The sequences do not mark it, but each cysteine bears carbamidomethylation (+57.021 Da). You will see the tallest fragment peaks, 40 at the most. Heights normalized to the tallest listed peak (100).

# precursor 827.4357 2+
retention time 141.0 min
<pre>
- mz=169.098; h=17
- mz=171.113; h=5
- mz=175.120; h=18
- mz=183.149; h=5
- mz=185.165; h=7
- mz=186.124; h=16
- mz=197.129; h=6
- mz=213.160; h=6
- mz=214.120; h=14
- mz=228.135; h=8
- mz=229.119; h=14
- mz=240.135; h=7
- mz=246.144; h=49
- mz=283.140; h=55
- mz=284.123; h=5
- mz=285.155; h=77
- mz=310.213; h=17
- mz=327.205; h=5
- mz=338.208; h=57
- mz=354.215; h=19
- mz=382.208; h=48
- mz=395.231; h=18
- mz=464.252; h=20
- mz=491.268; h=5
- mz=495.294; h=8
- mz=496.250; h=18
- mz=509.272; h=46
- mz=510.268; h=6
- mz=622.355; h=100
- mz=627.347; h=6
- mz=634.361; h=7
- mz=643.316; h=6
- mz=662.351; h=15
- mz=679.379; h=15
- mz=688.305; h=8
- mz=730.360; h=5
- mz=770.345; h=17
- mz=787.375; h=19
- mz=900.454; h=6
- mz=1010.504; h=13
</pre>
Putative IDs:
* [Gln->pyro-Glu]-QLLGNLGSFNPANVIN | 90%
PTMs: cyclisation to pyroglutamate on the N-terminus; Backbone bonds with an ion: 7 of 15; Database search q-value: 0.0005
Peak identities: 246.144: y2, 627.347: y6, 338.208: b3, 395.231: b4, 509.272: b5, 622.355: b6, 679.379: b7, 228.135: y2-H2O, 229.119: y2-NH3, 327.205: y3-H2O, 662.351: b7-NH3, 1010.504: b10-NH3, 197.129: a2, 310.213: a3, 169.098: PA internal, 171.113: LG internal, 185.165: VI-CO internal, 186.124: NV-CO internal, 213.160: VI internal, 214.120: NV internal, 283.140: NPA internal, 285.155: LGN internal, 382.208: PANV internal, 495.294: PANVI internal

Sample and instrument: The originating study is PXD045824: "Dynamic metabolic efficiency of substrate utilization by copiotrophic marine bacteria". Species in the dataset: Alteromonas macleodii and Ruegeria pomeroyi DSS-3. The sample: strain: DSS-3; material: cells; medium: acetate. Peptides were produced with trypsin as the protease. The spectra were recorded on Orbitrap Fusion.